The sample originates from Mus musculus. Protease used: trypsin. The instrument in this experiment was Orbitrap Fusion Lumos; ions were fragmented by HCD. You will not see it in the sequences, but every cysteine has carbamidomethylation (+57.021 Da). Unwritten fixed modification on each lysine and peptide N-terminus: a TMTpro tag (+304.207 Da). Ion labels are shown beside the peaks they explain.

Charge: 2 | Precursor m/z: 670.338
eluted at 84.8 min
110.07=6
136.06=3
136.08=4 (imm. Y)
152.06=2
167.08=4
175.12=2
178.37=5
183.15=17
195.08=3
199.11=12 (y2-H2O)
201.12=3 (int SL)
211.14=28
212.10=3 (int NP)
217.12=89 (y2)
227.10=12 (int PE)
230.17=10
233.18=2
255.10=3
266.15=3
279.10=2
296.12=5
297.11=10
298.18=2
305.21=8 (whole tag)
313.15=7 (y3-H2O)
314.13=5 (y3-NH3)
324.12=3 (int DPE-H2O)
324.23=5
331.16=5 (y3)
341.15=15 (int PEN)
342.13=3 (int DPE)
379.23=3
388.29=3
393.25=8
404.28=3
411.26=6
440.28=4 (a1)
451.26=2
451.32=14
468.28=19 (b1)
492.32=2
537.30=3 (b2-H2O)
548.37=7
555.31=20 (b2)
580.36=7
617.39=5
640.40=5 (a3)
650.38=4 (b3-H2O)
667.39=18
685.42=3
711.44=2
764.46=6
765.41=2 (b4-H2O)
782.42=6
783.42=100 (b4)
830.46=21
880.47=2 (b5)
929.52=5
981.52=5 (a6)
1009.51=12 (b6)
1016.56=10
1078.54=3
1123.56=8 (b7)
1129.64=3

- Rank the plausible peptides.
  YSLDPENPT (0.99)